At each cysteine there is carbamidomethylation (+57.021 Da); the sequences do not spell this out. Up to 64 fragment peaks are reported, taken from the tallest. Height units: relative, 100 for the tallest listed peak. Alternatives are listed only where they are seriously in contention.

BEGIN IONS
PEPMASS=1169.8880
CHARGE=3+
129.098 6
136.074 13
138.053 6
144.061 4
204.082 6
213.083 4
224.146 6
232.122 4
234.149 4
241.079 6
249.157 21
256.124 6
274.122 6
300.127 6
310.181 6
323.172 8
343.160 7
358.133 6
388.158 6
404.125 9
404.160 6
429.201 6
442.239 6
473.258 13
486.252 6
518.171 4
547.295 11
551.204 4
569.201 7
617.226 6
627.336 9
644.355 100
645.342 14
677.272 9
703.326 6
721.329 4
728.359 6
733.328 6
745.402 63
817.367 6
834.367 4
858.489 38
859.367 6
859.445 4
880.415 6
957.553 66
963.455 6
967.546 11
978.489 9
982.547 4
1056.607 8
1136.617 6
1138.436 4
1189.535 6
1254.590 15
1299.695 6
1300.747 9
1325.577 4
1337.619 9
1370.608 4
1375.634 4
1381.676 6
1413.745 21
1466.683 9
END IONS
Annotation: 547.295 y5 | 644.355 y6 +P | 745.402 y7 +T | 858.489 y8 +L | 957.553 y9 +V | 1056.607 y10 +V | 1299.695 y12 +EN | 1413.745 y13 +N | 1337.619 y22²⁺ | 1254.590 b10 | 1325.577 b21²⁺ | 473.258 y4-NH3 | 627.336 y6-NH3 | 728.359 y7-NH3 | 249.157 a2 | 274.122 int. LC | 323.172 int. PGPA | 343.160 int. ENV | 358.133 int. NEN | 404.125 int. CNE | 136.074 imm(Y)
Match: IYEEEGLEKYM(ox)EYQLCNENVVLTPGPAFR (high, 90%)
Modified residues: oxidation on M11
Monoisotopic mass: 3506.6374 Da
Explained intensity: 62%
Cleavages seen: 10 of 28
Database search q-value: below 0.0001
Neutral mass: 3506.642 Da
Order not fixed by the main ion series: I1-L7, E8-Y10, M11-C16, E18-N19, G25-R29

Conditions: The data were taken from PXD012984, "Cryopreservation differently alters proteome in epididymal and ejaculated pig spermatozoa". Sampled organism(s): Sus scrofa domesticus. Experimental condition: material: spermatozoa. Proteolysis was carried out with trypsin. Mass spectrometer: TripleTOF 5600.